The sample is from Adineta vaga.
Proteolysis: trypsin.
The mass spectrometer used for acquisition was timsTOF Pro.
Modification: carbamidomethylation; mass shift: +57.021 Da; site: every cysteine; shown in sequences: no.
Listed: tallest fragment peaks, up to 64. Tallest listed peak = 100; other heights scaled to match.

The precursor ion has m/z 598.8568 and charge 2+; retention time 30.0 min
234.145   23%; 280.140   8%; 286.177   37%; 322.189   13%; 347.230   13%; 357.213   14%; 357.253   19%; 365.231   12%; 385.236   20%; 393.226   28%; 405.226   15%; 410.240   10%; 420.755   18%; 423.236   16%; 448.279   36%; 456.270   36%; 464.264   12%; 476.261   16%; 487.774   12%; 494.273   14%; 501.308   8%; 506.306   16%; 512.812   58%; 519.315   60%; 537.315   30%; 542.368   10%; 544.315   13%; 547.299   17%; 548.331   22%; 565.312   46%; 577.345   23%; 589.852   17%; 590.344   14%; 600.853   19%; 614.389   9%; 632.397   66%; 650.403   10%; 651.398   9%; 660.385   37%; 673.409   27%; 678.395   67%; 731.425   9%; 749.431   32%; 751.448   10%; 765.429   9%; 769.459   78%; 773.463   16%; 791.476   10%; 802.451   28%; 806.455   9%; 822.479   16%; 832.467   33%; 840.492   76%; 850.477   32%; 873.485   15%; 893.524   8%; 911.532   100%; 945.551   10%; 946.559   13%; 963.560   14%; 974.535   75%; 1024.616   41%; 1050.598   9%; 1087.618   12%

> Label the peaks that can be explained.
y2 234.145, internal-AAH 280.140, b3 286.177, internal-AHI 322.189, y3 347.230, b4 357.213, y7++ 385.236, internal-LAAH 393.226, b5-H2O 410.240, y8++ 420.755, internal-HIAT 423.236, y4 448.279, y9++ 456.270, y5-H2O 501.308, y10++ 512.812, y5 519.315, a6 537.315, b6-H2O 547.299, y11++ 548.331, b6 565.312, p-H2O++ 589.852, p-NH3++ 590.344, y6-H2O 614.389, y6 632.397, a7 650.403, b7-H2O 660.385, b7 678.395, b8-H2O 731.425, b8 749.431, y7-H2O 751.448, y7 769.459, y8-H2O 822.479, b9-H2O 832.467, y8 840.492, b9 850.477, y9-H2O 893.524, y9 911.532, b10-H2O 945.551, b10 963.560, y10 1024.616, b11 1050.598

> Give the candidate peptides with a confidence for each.
  TALAAHIATLSK, 99%